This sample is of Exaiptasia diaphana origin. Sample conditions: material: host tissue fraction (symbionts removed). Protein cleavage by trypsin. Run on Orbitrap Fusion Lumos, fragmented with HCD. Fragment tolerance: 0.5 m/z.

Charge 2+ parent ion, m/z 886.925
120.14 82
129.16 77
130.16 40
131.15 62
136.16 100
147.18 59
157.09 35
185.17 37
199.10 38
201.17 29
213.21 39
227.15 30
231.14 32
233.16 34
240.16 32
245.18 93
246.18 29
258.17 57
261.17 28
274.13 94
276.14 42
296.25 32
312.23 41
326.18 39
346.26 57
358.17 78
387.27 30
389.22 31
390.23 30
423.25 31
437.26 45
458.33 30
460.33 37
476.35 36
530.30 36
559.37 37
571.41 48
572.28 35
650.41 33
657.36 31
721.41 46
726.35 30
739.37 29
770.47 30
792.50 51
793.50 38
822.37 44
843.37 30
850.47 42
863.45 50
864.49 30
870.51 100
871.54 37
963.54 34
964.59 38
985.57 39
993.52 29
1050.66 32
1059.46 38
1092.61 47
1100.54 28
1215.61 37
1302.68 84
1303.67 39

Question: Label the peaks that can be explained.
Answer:
* 129.16 = y1-H2O+
* 147.18 = y1+
* 227.15 = b2-H2O+
* 245.18 = b2+
* 358.17 = b3+
* 460.33 = y4+
* 559.37 = y5+
* 822.37 = y15++
* 870.51 = y8+
* 871.54 = y8+ iso1
* 985.57 = y9+
* 1100.54 = y10+
* 1215.61 = y11+
* 1302.68 = y12+
* 1303.67 = y12+ iso1

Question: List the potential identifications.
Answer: EDLLSDDDPDVVEALK
Probability correct: 99%

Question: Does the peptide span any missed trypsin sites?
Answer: No, none.